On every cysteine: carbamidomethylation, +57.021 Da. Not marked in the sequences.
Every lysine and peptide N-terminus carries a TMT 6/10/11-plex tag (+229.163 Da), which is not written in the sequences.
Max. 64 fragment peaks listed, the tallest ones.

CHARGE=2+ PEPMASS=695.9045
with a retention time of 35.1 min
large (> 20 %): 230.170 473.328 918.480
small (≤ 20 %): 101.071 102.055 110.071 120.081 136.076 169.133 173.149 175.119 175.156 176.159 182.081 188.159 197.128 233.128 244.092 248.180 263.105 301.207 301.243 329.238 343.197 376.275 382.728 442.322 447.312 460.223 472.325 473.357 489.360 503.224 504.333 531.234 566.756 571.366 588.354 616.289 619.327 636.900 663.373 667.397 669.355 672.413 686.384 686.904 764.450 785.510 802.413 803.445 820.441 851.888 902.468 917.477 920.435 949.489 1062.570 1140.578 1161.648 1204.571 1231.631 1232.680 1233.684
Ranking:
1) VLETMDPK [almost certain]
Formula: C56[13C]8H109N11[15N]2O18S
Calculated mass: 1389.7943 Da
Error: +0.1 ppm
Matched intensity: 62%
Bond coverage: 7 of 7
Protein: Phosphate uptake regulator PhoU (DQK91_12530, A0A6P1ZI39)
Residues: 34-41
Organism: Oceanidesulfovibrio marinus
Observed mass: 1389.794 Da
What each peak is:
102.055 imm. E
230.170 tag ion
301.243 a1
329.238 b1
376.275 y1
442.322 b2
473.328 y2
571.366 b3
588.354 y3
672.413 b4
686.904 parent-H2O++
803.445 b5
820.441 y5
918.480 b6
949.489 y6
1062.570 y7

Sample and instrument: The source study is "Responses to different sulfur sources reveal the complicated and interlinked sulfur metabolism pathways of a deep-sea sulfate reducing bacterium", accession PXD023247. The sample analysed here came from Oceanidesulfovibrio marinus. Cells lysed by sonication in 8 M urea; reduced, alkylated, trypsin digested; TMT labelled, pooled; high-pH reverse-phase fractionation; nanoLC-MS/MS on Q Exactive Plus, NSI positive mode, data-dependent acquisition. Recorded for this sample: run type: fraction series; strain: CS1; material: cells. The digest was prepared with trypsin. Fragmentation by HCD; spectra measured on Q Exactive Plus.